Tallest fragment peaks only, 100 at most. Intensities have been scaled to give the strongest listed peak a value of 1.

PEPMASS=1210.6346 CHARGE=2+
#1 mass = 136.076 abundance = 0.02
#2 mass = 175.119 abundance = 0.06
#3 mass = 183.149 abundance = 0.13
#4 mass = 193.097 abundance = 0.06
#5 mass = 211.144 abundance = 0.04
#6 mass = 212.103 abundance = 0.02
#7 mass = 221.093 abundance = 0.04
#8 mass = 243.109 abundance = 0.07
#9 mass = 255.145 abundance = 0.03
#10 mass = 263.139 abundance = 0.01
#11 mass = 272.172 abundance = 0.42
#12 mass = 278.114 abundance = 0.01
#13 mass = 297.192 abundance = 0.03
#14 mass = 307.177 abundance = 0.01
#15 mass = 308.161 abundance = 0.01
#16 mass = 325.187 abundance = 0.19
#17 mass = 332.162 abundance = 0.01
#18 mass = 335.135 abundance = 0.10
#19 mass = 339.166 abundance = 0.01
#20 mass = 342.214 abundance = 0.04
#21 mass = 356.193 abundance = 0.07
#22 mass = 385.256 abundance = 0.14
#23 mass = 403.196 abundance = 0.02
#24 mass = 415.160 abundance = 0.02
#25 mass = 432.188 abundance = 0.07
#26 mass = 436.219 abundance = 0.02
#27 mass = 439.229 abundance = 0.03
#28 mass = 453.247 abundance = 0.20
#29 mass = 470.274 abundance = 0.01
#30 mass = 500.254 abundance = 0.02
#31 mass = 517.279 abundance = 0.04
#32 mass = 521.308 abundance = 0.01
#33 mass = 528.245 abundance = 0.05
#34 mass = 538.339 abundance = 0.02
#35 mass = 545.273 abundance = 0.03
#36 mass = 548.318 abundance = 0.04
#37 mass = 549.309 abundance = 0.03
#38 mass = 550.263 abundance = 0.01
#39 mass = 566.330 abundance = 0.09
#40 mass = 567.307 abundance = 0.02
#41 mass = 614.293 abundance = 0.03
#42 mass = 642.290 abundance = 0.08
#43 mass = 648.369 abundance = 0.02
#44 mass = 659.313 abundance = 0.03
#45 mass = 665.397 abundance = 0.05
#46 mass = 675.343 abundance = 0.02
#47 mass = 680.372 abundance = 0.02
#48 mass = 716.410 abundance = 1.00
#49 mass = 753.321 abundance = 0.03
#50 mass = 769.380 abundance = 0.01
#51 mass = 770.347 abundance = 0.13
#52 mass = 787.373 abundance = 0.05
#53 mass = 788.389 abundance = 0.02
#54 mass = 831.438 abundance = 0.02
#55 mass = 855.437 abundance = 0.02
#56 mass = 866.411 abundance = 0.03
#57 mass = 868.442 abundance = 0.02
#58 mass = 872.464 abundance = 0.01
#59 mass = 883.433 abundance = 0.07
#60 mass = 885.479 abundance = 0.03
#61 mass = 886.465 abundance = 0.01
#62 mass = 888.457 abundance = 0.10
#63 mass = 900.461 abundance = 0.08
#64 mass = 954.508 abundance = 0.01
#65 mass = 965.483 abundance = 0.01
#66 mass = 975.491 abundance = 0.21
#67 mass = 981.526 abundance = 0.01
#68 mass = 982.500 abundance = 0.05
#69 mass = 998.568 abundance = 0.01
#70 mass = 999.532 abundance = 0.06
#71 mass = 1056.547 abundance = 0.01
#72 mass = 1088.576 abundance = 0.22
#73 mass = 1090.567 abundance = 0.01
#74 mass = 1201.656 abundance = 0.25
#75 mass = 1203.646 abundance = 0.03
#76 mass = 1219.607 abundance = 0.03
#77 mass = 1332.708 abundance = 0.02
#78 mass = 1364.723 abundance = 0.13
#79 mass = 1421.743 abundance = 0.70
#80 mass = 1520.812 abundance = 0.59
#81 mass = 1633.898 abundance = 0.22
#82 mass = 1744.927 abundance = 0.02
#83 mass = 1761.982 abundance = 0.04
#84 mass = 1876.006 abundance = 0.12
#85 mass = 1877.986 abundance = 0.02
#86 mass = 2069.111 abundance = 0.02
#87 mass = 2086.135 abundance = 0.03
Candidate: GYNPINQIVGYLLSGDPAYIPR
Match probability: 99%
Modifications: none | Monoisotopic mass: 2419.2536 Da | Mass error: +0.4 ppm | Explained intensity: 90% | Bond coverage: 19 of 21 | From protein: UPF0297 protein YrzL (yrzL, Q7WY61) | Precursor neutral mass: 2419.255 Da | Order not shown by the fragments: G1-Y2, P17-A18
Peaks accounted for: y1 (175.119) | y2 (272.172) | y3 (385.256) | y4 (548.318) | y6 (716.410) | y7 (831.438) | y8 (888.457) | y9 (975.491) | y10 (1088.576) | y11 (1201.656) | y12 (1364.723) | y13 (1421.743) | y14 (1520.812) | y15 (1633.898) | y17 (1876.006) | y19 (2086.135) | b2 (221.093) | b3 (335.135) | b4 (432.188) | b5 (545.273) | b6 (659.313) | b7 (787.373) | b8 (900.461) | b9 (999.532) | b10 (1056.547) | b11 (1219.607) | b12 (1332.708) | y2-NH3 (255.145) | y16-NH3 (1744.927) | y19-NH3 (2069.111) | b4-NH3 (415.160) | b5-NH3 (528.245) | b6-NH3 (642.290) | b7-NH3 (770.347) | b8-NH3 (883.433) | b9-NH3 (982.500) | a2 (193.097) | a5 (517.279) | a8 (872.464) | int. PI-CO (183.149) | int. PI (211.144) | int. NP (212.103) | int. NQ (243.109) | int. YN (278.114) | int. NPI (325.187) | int. PAY (332.162) | int. INQ (356.193) | int. NPIN (439.229) | int. PINQ (453.247) | int. PINQI (566.330) | int. PINQIV (665.397) | imm(Y) (136.076)

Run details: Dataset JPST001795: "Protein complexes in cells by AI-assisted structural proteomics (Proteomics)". Species sampled: Bacillus subtilis subsp. subtilis str. 168. Conditions of this sample: strain: 168. The protease used was trypsin. Acquisition instrument: Q Exactive.